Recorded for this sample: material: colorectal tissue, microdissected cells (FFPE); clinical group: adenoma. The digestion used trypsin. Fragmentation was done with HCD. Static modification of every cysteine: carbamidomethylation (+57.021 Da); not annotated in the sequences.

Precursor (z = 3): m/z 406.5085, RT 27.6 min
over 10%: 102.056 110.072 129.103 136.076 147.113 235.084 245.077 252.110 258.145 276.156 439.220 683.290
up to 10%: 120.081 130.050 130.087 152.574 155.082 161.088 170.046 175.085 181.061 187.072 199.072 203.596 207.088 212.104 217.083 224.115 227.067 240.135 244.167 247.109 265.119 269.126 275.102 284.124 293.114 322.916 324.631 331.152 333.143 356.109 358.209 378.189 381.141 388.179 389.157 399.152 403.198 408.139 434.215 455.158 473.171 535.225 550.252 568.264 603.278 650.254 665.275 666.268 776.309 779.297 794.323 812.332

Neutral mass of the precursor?
1216.504 Da, calculated as (m/z − 1.00728) × 3.

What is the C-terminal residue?
Lysine, K.

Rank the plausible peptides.
HNPGEDEYEK
Match probability: 99%

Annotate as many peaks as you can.
m/z 102.056: imm(E)
m/z 110.072: imm(H)
m/z 129.103: y1-18
m/z 130.087: y1-17
m/z 136.076: imm(Y)
m/z 147.113: y1
m/z 155.082: internal PG
m/z 175.085: b3^2
m/z 187.072: internal GE
m/z 203.596: b4^2
m/z 212.104: internal NP
m/z 217.083: internal ED-28
m/z 224.115: a2
m/z 227.067: internal ED-18
m/z 235.084: b2-17
m/z 245.077: internal ED
m/z 252.110: b2
m/z 258.145: y2-18
m/z 265.119: internal EY-28
m/z 269.126: internal NPG
m/z 275.102: internal EY-18
m/z 276.156: y2
m/z 284.124: internal PGE
m/z 293.114: internal EY
m/z 331.152: b3-18
m/z 333.143: y5-18^2
m/z 389.157: b4-17
m/z 399.152: internal PGED
m/z 408.139: internal DEY
m/z 439.220: y3
m/z 535.225: b5
m/z 550.252: y4-18
m/z 568.264: y4
m/z 650.254: b6
m/z 665.275: y5-18
m/z 666.268: y5-17
m/z 683.290: y5
m/z 779.297: b7
m/z 794.323: y6-18
m/z 812.332: y6

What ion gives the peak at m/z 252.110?
mz=252.110; ion=b2; description=the first 2 residues (HN), charge 1+

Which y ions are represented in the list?
y1, y2, y3, y4, y5 and y6.